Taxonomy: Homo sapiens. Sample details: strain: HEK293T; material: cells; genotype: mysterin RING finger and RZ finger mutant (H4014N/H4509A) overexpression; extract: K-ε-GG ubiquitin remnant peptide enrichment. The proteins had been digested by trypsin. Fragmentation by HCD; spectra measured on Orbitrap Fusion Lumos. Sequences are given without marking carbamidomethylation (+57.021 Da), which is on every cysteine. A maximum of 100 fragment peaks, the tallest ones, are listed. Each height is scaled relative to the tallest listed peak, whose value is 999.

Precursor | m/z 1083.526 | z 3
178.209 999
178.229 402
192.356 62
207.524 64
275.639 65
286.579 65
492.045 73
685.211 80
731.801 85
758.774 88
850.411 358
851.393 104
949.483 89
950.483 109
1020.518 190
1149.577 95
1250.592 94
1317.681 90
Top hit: ASPSSLLAK(+114.04)FSEDTLSSYTEAVSSQEMLR
Reliability: 60%
Alternative assignments: none
Measured neutral mass: 3247.556 Da
Fragment annotation:
y7	850.411
y8	949.483
y9	1020.518
y10	1149.577
y11	1250.592